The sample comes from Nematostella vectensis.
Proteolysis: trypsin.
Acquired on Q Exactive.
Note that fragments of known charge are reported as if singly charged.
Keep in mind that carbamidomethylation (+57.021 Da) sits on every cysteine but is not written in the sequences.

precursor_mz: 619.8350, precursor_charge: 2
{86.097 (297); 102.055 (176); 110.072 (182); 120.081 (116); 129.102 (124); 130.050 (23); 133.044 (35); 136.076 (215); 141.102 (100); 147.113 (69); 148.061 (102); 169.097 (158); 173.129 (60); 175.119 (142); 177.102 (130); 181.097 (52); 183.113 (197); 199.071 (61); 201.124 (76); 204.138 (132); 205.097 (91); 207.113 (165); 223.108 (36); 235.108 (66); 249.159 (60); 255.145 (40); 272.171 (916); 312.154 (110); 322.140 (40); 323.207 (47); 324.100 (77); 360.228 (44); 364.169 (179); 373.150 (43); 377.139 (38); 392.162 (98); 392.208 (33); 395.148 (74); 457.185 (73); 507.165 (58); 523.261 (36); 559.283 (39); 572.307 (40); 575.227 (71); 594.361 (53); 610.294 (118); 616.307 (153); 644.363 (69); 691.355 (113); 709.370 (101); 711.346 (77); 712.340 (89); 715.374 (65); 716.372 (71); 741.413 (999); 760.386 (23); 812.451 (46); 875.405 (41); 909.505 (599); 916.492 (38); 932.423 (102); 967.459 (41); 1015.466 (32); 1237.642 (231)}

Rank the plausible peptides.
LSEPAPPKGTLE
Certainty: firm, 99%

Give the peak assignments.
L/I immonium (86.097) | E immonium (102.055) | y1-H2O+ (130.050) | y1+ (148.061) | a2+ (173.129) | b2-H2O+ (183.113) | b2+ (201.124) | b3-H2O+ (312.154) | int PPK (323.207) | int PPKGTL (594.361) | y6+ (644.363) | y7+ (741.413) | y8+ (812.451) | y9+ (909.505)

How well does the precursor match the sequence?
Theory gives m/z 619.8350; the error is then 0.0 ppm.

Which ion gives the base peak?
Identity of m/z 741.413: y7+ - the last 7 residues (PPKGTLE), charge 1+.

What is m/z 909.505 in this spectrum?
m/z 909.505 corresponds to y9+, i.e. the last 9 residues (PAPPKGTLE), charge 1+.

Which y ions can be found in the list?
y1, y6, y7, y8 and y9.